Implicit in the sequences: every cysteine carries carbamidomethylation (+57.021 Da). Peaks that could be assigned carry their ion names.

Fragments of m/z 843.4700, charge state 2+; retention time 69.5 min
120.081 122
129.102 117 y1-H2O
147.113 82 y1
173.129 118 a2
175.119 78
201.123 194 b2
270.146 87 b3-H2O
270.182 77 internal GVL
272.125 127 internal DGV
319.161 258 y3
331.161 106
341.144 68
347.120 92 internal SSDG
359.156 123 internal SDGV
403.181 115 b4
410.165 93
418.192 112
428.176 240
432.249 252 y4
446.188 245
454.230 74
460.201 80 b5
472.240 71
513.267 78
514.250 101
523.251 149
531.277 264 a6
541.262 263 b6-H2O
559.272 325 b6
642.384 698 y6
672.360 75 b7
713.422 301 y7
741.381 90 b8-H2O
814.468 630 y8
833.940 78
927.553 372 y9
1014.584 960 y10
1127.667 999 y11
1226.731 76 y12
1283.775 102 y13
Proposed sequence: LSSDGVLSITAPIIGDK (prob. 0.99)
Calculated monoisotopic mass: 1684.9247 Da; Error: +0.4 ppm; Share of listed intensity explained: 81%; Bond coverage: 12 of 16; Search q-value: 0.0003; Protein's organism: Psylliodes chrysocephalus; Observed mass: 1684.925 Da; Order not fixed by the main ion series: L1-S2, S3-D4, P12-I13, G15-D16

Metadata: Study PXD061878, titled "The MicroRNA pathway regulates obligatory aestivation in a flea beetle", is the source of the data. The sample analysed here came from Psylliodes chrysocephalus. Sample conditions: material: whole body, adult females (pool of 4). Proteins were digested with trypsin. Data were collected with HCD fragmentation on Q Exactive.